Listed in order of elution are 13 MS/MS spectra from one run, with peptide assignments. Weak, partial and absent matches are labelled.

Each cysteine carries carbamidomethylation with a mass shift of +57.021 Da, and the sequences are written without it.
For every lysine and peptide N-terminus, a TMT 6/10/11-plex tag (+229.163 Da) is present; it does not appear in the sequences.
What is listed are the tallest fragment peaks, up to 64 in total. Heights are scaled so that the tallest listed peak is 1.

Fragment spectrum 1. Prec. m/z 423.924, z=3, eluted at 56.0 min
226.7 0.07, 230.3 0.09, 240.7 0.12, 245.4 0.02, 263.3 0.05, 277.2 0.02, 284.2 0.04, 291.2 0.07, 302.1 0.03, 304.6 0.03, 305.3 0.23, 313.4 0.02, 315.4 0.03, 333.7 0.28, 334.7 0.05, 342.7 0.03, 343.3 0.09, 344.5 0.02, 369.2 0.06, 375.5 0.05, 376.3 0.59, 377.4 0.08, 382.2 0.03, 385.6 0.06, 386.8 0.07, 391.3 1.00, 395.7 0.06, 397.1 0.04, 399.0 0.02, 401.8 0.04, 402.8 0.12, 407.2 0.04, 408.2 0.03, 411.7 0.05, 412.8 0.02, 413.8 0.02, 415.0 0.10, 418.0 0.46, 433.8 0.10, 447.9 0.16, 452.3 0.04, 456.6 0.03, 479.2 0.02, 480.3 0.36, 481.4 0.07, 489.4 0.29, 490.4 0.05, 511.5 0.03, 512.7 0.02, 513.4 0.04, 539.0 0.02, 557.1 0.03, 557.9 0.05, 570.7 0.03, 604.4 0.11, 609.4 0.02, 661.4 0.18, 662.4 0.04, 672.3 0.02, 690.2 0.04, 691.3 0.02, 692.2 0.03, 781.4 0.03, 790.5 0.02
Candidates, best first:
1. IHEGN(+0.98)LK - 99%
Modifications: deamidation on N5
Peak labels: 376.3 (y1) | 489.4 (y2) | 604.4 (y3) | 661.4 (y4) | 790.5 (y5) | 395.7 (y5^2) | 343.3 (b1) | 480.3 (b2) | 240.7 (b2^2) | 609.4 (b3) | 305.3 (b3^2) | 333.7 (b4^2) | 781.4 (b5) | 391.3 (b5^2) | 447.9 (b6^2) | 452.3 (a2) | 418.0 (parent-H2O^3) | 377.4 (y1 13C) | 481.4 (b2 13C) | 490.4 (y2 13C) | 662.4 (y4 13C)

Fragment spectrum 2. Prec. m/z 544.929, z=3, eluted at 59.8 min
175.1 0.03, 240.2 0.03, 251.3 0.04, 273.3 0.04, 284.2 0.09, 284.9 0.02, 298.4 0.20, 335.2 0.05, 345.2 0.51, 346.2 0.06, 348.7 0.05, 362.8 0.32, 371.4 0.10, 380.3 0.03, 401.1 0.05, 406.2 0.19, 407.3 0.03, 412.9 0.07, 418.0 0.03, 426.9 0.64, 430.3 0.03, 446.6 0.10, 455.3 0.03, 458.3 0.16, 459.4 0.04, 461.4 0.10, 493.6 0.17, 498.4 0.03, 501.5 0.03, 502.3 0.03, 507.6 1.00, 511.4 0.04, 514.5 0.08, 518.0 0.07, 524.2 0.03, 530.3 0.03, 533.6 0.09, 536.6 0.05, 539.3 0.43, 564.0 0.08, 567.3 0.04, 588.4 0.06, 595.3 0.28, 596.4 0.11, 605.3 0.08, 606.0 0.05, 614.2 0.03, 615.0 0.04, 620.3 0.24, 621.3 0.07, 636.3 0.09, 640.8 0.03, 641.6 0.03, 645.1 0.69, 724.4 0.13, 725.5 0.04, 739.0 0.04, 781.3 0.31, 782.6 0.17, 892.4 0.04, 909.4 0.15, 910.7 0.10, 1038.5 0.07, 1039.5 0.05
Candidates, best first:
1. DIHEQ(+0.98)CLTACR - 65%
2. none of these - 35%
Peak labels: 175.1 (y1) | 335.2 (y2) | 406.2 (y3) | 620.3 (y5) | 909.4 (y7) | 455.3 (y7^2) | 1038.5 (y8) | 588.4 (y9^2) | 645.1 (y10^2) | 345.2 (b1) | 458.3 (b2) | 595.3 (b3) | 298.4 (b3^2) | 724.4 (b4) | 362.8 (b4^2) | 426.9 (b5^2) | 507.6 (b6^2) | 564.0 (b7^2) | 892.4 (y7-NH3) | 605.3 (b8-H2O^2) | 567.3 (a3) | 539.3 (parent-H2O^3) | 407.3 (y3 13C) | 459.4 (b2 13C) | 596.4 (b3 13C) | 621.3 (y5 13C) | 725.5 (b4 13C) | 1039.5 (y8 13C)

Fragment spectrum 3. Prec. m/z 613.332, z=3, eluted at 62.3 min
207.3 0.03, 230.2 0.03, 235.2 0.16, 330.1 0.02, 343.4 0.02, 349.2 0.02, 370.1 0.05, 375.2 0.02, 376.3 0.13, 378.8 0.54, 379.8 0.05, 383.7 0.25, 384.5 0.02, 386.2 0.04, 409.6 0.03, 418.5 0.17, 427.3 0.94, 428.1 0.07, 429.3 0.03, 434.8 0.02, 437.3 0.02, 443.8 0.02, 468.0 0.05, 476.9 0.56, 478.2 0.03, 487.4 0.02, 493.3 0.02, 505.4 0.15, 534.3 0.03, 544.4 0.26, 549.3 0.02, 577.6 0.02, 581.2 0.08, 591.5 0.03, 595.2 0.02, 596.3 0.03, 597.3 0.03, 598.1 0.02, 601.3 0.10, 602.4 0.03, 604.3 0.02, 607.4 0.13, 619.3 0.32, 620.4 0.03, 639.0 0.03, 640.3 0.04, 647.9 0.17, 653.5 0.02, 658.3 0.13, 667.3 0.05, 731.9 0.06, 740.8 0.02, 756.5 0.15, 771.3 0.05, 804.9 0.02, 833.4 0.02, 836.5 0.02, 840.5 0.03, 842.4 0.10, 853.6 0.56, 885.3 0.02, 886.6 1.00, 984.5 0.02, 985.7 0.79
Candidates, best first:
1. GAADGGLN(+0.98)VPHNEK - 99%
Modifications: deamidation on N8
Peak labels: 376.3 (y1) | 505.4 (y2) | 756.5 (y4) | 378.8 (y4^2) | 853.6 (y5) | 427.3 (y5^2) | 476.9 (y6^2) | 534.3 (y7^2) | 647.9 (y10^2) | 740.8 (y12^2) | 544.4 (b4) | 601.3 (b5) | 658.3 (b6) | 771.3 (b7) | 386.2 (b7^2) | 886.6 (b8) | 443.8 (b8^2) | 985.7 (b9) | 667.3 (b12^2) | 836.5 (y5-NH3) | 640.3 (b6-H2O) | 619.3 (y3 or y9^2) | 607.4 (parent-H2O^3)

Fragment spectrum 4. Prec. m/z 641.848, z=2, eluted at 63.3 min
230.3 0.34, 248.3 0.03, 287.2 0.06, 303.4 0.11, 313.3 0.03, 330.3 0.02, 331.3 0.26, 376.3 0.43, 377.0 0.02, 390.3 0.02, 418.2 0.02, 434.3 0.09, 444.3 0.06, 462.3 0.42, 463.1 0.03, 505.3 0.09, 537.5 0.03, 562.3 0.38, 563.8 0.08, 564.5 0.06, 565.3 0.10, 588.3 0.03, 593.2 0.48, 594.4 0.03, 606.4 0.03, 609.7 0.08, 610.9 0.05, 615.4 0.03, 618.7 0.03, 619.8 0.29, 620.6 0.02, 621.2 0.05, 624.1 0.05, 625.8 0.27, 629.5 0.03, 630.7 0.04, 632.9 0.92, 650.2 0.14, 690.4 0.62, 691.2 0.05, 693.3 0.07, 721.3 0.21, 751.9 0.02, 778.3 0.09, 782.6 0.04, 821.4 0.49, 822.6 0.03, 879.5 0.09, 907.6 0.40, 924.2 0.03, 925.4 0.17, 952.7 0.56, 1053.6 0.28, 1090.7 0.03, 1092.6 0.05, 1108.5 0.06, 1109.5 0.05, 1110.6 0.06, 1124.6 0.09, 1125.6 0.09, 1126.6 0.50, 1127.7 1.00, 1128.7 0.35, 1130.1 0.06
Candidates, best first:
1. TMMGAGEK - 99%
Modifications: only the fixed ones
Peak labels: 376.3 (y1) | 505.3 (y2) | 562.3 (y3) | 690.4 (y5) | 821.4 (y6) | 952.7 (y7) | 331.3 (b1) | 462.3 (b2) | 593.2 (b3) | 650.2 (b4) | 721.3 (b5) | 778.3 (b6) | 907.6 (b7) | 615.4 (y4-H2O) | 444.3 (b2-H2O) | 303.4 (a1) | 434.3 (a2) | 565.3 (a3) | 693.3 (a5) | 879.5 (a7) | 632.9 (parent-H2O^2) | 594.4 (b3 13C) | 691.2 (y5 13C) | 822.6 (y6 13C)

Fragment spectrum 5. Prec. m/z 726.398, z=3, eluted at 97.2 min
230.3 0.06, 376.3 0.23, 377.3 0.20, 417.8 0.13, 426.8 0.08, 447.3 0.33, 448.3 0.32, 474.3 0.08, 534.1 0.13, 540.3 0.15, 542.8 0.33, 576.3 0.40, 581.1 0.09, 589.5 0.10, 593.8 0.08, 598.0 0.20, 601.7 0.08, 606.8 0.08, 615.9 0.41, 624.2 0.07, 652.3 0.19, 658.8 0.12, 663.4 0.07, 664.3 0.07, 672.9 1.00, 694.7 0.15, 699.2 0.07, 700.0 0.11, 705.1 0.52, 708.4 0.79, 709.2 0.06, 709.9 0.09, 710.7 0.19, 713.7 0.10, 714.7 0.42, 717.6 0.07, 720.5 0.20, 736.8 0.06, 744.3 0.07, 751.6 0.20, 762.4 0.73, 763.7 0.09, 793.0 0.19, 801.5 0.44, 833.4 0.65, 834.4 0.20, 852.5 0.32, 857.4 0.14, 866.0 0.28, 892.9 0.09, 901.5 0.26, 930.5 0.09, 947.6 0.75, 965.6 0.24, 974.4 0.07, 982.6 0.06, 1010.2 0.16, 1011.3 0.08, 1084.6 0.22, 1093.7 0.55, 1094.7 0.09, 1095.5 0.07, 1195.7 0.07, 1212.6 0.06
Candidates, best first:
1. FGFAVTIQHNAGEQ(+0.98)AK - 99%
Modifications: deamidation on Q14
Peak labels: 376.3 (y1) | 447.3 (y2) | 576.3 (y3) | 762.4 (y5) | 833.4 (y6) | 947.6 (y7) | 474.3 (y7^2) | 1084.6 (y8) | 542.8 (y8^2) | 1212.6 (y9) | 663.4 (y10^2) | 713.7 (y11^2) | 652.3 (b4) | 751.6 (b5) | 852.5 (b6) | 426.8 (b6^2) | 965.6 (b7) | 1093.7 (b8) | 615.9 (b9^2) | 672.9 (b10^2) | 708.4 (b11^2) | 736.8 (b12^2) | 801.5 (b13^2) | 866.0 (b14^2) | 930.5 (y7-NH3) | 1195.7 (y9-NH3) | 598.0 (y9-H2O^2) | 705.1 (y11-H2O^2) | 720.5 (parent-H2O^3) | 834.4 (y6 13C) | 1094.7 (b8 13C)

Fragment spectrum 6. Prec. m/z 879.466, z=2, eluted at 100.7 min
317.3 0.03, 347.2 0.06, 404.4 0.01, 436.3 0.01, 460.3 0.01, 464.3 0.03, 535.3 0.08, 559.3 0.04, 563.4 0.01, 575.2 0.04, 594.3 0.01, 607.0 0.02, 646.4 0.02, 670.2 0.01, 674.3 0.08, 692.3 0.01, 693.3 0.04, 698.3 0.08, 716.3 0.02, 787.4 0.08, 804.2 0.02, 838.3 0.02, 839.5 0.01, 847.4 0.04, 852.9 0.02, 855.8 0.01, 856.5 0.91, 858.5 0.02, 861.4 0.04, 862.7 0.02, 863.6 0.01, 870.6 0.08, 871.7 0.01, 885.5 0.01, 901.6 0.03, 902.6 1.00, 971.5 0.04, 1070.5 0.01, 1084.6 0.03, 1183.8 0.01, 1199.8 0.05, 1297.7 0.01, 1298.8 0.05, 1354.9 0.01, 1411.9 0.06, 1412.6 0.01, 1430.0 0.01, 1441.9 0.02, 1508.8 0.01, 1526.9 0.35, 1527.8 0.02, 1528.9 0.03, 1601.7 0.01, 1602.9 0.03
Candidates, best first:
1. SSGNVIDPAEVIN(+0.98)GR - 99%
Modifications: deamidation on N13
Peak labels: 347.2 (y3) | 559.3 (y5) | 856.5 (y8) | 971.5 (y9) | 1084.6 (y10) | 317.3 (b1) | 674.3 (b5) | 787.4 (b6) | 902.6 (b7) | 1199.8 (b10) | 1298.8 (b11) | 1411.9 (b12) | 1526.9 (b13) | 1508.8 (b13-H2O) | 646.4 (a5) | 870.6 (parent-H2O^2) | 1527.8 (b13 13C)

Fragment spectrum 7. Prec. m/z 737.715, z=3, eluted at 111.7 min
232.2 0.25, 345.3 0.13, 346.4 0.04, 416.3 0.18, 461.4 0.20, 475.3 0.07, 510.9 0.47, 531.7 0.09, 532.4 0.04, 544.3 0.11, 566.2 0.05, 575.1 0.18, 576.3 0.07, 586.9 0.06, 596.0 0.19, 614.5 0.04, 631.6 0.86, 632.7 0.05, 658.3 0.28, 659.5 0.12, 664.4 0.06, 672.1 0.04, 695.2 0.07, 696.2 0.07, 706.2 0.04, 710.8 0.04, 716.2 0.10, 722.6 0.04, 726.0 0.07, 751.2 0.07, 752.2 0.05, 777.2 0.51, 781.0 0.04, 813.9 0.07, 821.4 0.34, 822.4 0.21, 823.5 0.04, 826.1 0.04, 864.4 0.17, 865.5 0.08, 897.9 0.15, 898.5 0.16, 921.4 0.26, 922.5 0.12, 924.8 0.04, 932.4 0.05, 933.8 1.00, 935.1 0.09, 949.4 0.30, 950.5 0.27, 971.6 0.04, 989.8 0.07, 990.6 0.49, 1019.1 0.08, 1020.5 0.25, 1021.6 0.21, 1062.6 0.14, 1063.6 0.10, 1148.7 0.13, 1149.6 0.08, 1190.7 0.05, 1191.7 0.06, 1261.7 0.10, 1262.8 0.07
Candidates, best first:
1. MM(+15.99)QDLGVQIQYNQALGR via the M+1 peak - 65%
2. M(+15.99)MQDLGVQIQYNQALGR via the M+1 peak - 35%
The fragments leave the site open.
Peak labels, taking the likeliest candidate: 232.2 (y2) | 345.3 (y3) | 416.3 (y4) | 544.3 (y5) | 658.3 (y6) | 821.4 (y7) | 949.4 (y8) | 475.3 (y8^2) | 1062.6 (y9) | 531.7 (y9^2) | 1190.7 (y10) | 596.0 (y10^2) | 751.2 (b4) | 864.4 (b5) | 921.4 (b6) | 461.4 (b6^2) | 1020.5 (b7) | 510.9 (b7^2) | 1148.7 (b8) | 575.1 (b8^2) | 1261.7 (b9) | 631.6 (b9^2) | 777.2 (b11^2) | 897.9 (b13^2) | 933.8 (b14^2) | 659.5 (y6 13C) | 822.4 (y7 13C) | 865.5 (b5 13C) | 922.5 (b6 13C) | 1063.6 (y9 13C) | 1149.6 (b8 13C) | 1262.8 (b9 13C)

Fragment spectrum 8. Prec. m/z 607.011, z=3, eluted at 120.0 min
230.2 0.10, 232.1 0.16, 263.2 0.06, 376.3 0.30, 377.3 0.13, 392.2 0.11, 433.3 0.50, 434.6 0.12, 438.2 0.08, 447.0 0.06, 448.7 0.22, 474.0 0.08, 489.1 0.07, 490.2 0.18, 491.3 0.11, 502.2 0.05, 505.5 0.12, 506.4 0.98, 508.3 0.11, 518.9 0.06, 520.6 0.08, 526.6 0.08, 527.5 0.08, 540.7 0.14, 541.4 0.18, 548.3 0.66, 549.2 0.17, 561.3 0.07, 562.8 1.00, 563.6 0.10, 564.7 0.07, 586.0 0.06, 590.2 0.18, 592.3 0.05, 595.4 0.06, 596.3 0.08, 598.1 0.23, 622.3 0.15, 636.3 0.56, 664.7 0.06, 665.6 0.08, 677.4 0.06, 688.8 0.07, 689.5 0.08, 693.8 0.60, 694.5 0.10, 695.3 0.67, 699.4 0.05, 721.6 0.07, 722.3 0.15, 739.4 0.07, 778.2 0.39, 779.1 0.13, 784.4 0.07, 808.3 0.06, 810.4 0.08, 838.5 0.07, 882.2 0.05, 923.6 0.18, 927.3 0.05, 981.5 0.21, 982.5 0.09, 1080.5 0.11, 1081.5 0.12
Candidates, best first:
1. MHITAIDIFN(+0.98)GK - 99%
Modifications: deamidation on N10
Peak labels: 376.3 (y1) | 433.3 (y2) | 548.3 (y3) | 695.3 (y4) | 923.6 (y6) | 518.9 (y7^2) | 392.2 (b5^2) | 448.7 (b6^2) | 506.4 (b7^2) | 562.8 (b8^2) | 636.3 (b9^2) | 693.8 (b10^2) | 722.3 (b11^2) | 677.4 (y4-H2O) | 549.2 (y3 13C)

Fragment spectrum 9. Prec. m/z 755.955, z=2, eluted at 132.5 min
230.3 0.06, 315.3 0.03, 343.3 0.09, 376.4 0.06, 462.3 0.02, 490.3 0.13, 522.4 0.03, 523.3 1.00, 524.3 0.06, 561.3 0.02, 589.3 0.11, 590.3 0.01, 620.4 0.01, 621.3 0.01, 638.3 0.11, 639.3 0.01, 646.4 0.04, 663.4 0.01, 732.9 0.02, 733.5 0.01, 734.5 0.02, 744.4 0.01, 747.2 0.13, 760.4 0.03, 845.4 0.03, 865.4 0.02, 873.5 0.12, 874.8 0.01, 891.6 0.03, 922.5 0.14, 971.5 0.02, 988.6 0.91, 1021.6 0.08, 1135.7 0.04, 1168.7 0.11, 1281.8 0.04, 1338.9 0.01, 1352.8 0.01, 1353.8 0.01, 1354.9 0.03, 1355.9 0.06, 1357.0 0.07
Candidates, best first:
1. LFVGNLN(+0.98)FK - 99%
Modifications: deamidation on N7
Peak labels: 376.4 (y1) | 523.3 (y2) | 638.3 (y3) | 865.4 (y5) | 922.5 (y6) | 1021.6 (y7) | 1168.7 (y8) | 343.3 (b1) | 490.3 (b2) | 589.3 (b3) | 646.4 (b4) | 760.4 (b5) | 873.5 (b6) | 988.6 (b7) | 1135.7 (b8) | 315.3 (a1) | 561.3 (a3) | 845.4 (a6) | 747.2 (parent-H2O^2) | 524.3 (y2 13C) | 590.3 (b3 13C) | 639.3 (y3 13C)

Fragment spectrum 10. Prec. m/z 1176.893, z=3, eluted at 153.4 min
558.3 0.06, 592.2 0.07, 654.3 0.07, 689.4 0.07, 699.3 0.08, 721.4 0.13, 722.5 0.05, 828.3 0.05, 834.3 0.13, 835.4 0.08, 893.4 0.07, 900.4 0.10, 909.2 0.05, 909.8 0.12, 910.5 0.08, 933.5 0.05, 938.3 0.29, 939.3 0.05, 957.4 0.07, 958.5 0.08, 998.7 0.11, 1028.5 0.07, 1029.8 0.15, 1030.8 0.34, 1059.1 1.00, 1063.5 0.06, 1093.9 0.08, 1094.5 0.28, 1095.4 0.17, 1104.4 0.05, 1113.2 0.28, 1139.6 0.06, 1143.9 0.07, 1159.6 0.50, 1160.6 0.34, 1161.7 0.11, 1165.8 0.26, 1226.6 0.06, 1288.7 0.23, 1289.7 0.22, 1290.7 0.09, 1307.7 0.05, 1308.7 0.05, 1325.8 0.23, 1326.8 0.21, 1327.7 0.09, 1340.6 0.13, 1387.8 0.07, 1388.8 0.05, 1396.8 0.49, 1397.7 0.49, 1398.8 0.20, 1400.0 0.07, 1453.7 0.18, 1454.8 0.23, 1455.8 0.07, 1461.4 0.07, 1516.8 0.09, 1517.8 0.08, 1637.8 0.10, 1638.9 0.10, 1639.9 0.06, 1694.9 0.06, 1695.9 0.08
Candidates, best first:
1. SAAVMGFDMSVAGPSGP(+15.99)GFEVEPEVLEECQR via the M+1 peak - 45%
2. SAAVMGFDM(+15.99)SVAGPSGPGFEVEPEVLEECQR via the M+1 peak - 40%
3. none of these - 15%
The fragments leave the site open.
Peak labels, taking the likeliest candidate: 592.2 (y4) | 721.4 (y5) | 834.3 (y6) | 933.5 (y7) | 1159.6 (y9) | 1288.7 (y10) | 1387.8 (y11) | 1516.8 (y12) | 558.3 (b4) | 689.4 (b5) | 893.4 (b7) | 1139.6 (b9) | 1226.6 (b10) | 1325.8 (b11) | 1396.8 (b12) | 1453.7 (b13) | 1637.8 (b15) | 1694.9 (b16) | 1307.7 (b11-H2O) | 722.5 (y5 13C) | 835.4 (y6 13C) | 1160.6 (y9 13C) | 1289.7 (y10 13C) | 1326.8 (b11 13C) | 1388.8 (y11 13C) | 1397.7 (b12 13C) | 1517.8 (y12 13C) | 1638.9 (b15 13C)

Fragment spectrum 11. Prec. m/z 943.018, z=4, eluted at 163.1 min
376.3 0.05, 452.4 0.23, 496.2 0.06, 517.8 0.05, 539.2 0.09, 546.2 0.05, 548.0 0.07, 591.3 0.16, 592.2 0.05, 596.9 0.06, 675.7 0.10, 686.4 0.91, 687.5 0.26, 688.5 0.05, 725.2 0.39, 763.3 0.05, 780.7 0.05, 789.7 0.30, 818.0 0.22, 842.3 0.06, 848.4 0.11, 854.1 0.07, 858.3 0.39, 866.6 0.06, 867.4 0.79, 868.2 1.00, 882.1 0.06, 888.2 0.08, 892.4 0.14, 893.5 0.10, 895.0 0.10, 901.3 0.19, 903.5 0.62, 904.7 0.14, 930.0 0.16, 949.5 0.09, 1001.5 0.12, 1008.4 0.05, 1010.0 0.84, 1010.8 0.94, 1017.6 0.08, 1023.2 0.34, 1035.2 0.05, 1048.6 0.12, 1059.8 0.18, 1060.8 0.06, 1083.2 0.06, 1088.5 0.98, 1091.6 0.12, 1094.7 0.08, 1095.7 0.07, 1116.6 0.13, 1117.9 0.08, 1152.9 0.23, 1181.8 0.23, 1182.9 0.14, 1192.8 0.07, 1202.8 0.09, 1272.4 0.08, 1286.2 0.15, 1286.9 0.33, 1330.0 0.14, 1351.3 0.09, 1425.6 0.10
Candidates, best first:
1. FPLVPPTLSPAVEGVPEVGETTITGM(+15.99)PTNSQK via the M+1 peak - 85%
2. FPLVPPTLSPAVEGVP(+15.99)EVGETTITGMPTNSQK via the M+1 peak - 5%
The fragments leave the site open.
Modifications: oxidation on M26
Peak labels, taking the likeliest candidate: 376.3 (y1) | 591.3 (y3) | 903.5 (y6) | 452.4 (y6^2) | 686.4 (b4) | 1094.7 (b8) | 1181.8 (b9) | 675.7 (b11^2) | 725.2 (b12^2) | 789.7 (b13^2) | 818.0 (b14^2 or y13-H2O^2) | 592.2 (y3 13C) | 687.5 (b4 13C) | 904.7 (y6 13C) | 1095.7 (b8 13C) | 1182.9 (b9 13C)

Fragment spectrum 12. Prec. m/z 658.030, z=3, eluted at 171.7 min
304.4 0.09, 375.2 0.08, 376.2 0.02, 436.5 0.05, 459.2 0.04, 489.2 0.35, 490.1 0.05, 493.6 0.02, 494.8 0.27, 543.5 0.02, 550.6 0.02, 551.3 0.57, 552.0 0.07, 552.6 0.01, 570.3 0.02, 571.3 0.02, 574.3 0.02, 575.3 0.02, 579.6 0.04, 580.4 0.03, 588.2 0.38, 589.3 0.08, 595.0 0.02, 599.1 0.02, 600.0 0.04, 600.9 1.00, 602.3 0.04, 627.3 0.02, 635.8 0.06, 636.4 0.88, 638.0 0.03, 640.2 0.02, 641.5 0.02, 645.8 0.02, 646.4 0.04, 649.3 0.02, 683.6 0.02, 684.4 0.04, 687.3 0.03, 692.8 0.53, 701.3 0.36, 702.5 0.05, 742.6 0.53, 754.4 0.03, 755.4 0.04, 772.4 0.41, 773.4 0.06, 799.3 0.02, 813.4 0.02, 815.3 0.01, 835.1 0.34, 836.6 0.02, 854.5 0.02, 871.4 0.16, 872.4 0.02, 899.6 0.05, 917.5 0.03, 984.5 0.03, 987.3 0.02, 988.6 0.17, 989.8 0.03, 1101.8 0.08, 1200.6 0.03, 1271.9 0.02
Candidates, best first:
1. MNVLN(+0.98)DALVAIVNAER - 80%
2. MN(+0.98)VLNDALVAIVNAER - 15%
The fragments leave the site open.
Peak labels, taking the likeliest candidate: 304.4 (y2) | 375.2 (y3) | 489.2 (y4) | 588.2 (y5) | 701.3 (y6) | 772.4 (y7) | 871.4 (y8) | 436.5 (y8^2) | 984.5 (y9) | 687.3 (b4) | 917.5 (b6) | 988.6 (b7) | 494.8 (b7^2) | 1101.8 (b8) | 551.3 (b8^2) | 1200.6 (b9) | 600.9 (b9^2) | 1271.9 (b10) | 636.4 (b10^2) | 692.8 (b11^2) | 742.6 (b12^2) | 835.1 (b14^2) | 570.3 (y5-H2O) | 754.4 (y7-H2O) | 755.4 (y7-NH3) | 376.2 (y3 13C) | 490.1 (y4 13C) | 589.3 (y5 13C) | 702.5 (y6 13C) | 773.4 (y7 13C) | 872.4 (y8 13C)

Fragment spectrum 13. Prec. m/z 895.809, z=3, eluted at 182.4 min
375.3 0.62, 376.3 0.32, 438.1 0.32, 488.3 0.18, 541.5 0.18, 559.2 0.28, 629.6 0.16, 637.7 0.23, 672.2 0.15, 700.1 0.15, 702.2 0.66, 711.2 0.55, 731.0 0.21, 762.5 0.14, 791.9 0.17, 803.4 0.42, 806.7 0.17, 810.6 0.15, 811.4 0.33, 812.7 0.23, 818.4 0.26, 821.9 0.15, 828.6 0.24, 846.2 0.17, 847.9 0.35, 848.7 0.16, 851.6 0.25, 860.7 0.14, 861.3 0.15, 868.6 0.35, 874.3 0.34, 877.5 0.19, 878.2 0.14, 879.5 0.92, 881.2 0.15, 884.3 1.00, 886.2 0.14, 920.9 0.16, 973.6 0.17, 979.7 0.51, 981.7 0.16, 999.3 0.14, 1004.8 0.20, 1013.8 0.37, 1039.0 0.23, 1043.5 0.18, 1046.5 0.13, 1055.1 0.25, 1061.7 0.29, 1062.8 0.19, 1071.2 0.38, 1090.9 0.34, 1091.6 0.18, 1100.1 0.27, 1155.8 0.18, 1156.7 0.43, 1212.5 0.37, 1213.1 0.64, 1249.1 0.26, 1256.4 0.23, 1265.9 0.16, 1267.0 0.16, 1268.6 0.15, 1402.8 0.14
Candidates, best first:
1. TDPLFAVVNSFGFGGTN(+0.98)ATAILSR - 80%
2. none of these - 20%
Peak labels: 375.3 (y3) | 488.3 (y4) | 559.2 (y5) | 1061.7 (y11) | 803.4 (b5) | 874.3 (b6) | 973.6 (b7) | 812.7 (b13^2) | 920.9 (b16^2) | 1013.8 (b18^2) | 1212.5 (b22^2) | 1256.4 (b23^2) | 1043.5 (y11-H2O) | 1055.1 (b19-H2O^2) | 1062.8 (y11 13C)

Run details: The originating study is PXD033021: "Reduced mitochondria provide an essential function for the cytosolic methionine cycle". The biological source of the sample is Paratrimastix pyriformis. Conditions of this sample: material: cells; tmt channels: differential centrifugation subcellular fractions (LOPIT). The digest was prepared with trypsin. Fragmentation by CID; spectra measured on Orbitrap Fusion. The fragment scans are low resolution (about ±0.5 m/z).